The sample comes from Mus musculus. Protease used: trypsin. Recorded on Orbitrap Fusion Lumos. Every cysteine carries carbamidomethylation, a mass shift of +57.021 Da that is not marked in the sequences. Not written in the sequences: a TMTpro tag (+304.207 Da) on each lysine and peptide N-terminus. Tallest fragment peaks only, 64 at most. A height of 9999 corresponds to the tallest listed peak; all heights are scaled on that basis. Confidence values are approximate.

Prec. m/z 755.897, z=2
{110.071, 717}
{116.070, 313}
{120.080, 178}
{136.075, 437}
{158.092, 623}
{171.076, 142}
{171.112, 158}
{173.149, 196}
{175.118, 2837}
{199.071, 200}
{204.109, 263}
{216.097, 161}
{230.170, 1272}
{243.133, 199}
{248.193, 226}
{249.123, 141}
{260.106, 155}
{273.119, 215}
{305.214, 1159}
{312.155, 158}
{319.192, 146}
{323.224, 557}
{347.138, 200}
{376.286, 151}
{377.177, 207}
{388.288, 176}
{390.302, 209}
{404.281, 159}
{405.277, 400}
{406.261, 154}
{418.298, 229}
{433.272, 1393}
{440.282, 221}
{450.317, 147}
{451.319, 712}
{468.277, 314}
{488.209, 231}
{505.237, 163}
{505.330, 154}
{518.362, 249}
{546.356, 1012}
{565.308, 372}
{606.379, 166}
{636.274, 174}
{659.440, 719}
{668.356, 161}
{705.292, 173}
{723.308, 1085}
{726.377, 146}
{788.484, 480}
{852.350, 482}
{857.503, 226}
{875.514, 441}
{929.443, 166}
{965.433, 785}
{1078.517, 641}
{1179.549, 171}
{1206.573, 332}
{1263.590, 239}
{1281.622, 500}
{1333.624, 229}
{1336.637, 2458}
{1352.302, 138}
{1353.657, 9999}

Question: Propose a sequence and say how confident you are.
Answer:
- QILESMQSDR: 0.99

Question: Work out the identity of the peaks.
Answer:
158.092: y1-NH3
175.118: y1
273.119: y2-NH3
305.214: tag ion
347.138: internal SMQ
377.177: y3
405.277: a1
433.272: b1
488.209: y4-NH3
505.237: y4
518.362: a2
546.356: b2
636.274: y5
659.440: b3
705.292: y6-H2O
723.308: y6
788.484: b4
852.350: y7
857.503: b5-H2O
875.514: b5
965.433: y8
1078.517: y9

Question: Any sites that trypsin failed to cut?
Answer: Missed cleavages: none.